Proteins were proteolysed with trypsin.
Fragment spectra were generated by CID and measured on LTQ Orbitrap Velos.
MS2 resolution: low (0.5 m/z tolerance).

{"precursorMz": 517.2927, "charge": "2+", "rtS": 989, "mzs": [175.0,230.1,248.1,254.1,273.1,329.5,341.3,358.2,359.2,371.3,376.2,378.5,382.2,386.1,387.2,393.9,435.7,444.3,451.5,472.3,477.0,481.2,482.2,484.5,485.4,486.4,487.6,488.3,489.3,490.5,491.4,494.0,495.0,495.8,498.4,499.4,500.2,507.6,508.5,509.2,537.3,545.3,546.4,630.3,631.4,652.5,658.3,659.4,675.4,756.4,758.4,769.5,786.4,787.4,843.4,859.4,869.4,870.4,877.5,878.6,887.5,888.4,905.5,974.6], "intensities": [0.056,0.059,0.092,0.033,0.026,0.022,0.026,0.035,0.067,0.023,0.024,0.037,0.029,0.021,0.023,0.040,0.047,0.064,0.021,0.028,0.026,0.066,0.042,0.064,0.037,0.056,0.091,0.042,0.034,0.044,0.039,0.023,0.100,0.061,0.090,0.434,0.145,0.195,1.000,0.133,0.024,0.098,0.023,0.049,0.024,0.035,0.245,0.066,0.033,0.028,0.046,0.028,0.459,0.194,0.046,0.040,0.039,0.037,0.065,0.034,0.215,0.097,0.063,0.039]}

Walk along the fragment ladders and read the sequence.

Since the precursor at m/z 517.2927 has charge 2+, its neutral mass is 1032.571 Da.

Start at 19.018 (water plus a proton) and follow the y series from the C-terminus:
y2 248.1: +229.1 = possibly D + N, or K/Q + T
y3 376.2: +128.1 = K/Q
y ion 877.5: +501.3 = residues not identified by this step
Subtracting the last y ion from MH+: 156.1 = R

b series, N-terminal residue first, counted from a proton (1.007):
b2 254.1: +253.1 = possibly P + R
b3 382.2: +128.1 = K/Q
b4 545.3: +163.1 = Y
b5 658.3: +113.0 = L/I
b6 786.4: +128.1 = K/Q
b7 887.5: +101.1 = T
Delta (MH+ - H2O - last b): 128.1 = K/Q

Given the precursor mass, the b ion at 254.1 and the y ion at 877.5 break bonds that are 97.0 apart: P

Peptide matched to the spectrum: RPQYLQTK, computed mass 1032.572 Da. The steps do not tell L from I or K from Q, so the letters chosen there are not shown by the ladders.

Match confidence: confident, 99%
Assigned peaks:
ion	m/z
y2	248.1
y3	376.2
y7	877.5
b2	254.1
b3	382.2
b4	545.3
b5	658.3
b6	786.4
b7	887.5
y3-H2O	358.2
y3-NH3	359.2
y4-NH3	472.3
b6-NH3	769.5
b7-H2O	869.4
a5	630.3
a6	758.4
p-H2O^2	508.5
p-NH3^2	509.2
b4 13C	546.4
b5 13C	659.4
b6 13C	787.4
y7 13C	878.6
b7 13C	888.4